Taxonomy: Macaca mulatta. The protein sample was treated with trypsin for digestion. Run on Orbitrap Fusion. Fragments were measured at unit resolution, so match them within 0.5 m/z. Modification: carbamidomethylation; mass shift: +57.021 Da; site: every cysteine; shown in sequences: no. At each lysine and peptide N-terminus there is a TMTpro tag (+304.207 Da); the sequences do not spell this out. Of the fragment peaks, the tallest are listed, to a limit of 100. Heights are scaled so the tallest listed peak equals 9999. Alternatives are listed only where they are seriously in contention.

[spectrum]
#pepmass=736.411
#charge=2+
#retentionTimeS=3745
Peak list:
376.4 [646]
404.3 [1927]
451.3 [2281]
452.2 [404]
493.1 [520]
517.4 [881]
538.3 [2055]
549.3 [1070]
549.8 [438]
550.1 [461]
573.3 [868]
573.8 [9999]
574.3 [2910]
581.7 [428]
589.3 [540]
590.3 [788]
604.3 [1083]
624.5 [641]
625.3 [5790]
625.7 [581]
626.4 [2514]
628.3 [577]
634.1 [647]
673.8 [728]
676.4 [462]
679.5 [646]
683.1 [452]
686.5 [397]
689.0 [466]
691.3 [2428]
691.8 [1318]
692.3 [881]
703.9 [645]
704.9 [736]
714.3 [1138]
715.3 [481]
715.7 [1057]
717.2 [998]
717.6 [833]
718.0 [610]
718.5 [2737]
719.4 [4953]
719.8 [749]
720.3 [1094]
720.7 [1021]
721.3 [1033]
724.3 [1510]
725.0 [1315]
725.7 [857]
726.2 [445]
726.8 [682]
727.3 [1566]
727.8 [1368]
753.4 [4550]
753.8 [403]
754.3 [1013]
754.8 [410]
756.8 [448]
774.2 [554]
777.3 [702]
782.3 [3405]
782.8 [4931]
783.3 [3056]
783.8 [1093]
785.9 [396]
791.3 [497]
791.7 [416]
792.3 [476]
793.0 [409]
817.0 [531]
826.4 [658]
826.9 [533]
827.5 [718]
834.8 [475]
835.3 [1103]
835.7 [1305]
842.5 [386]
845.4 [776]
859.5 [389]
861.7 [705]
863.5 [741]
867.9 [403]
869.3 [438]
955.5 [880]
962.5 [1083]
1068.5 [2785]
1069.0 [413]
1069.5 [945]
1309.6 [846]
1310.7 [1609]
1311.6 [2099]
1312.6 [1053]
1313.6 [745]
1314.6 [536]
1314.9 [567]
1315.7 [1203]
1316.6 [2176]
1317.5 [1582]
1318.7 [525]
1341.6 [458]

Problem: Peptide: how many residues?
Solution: A total of 11 residues.

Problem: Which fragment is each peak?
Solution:
mz,ion
753.4,y7
955.5,y9
1068.5,y10
404.3,b1
517.4,b2
604.3,b3
719.4,b4
863.5,b6
962.5,b7
493.1,y4-NH3
845.4,b6-H2O
376.4,a1
691.3,a4
727.3,prec-H2O²⁺

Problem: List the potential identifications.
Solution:
* VLSDGSVYTAR 99%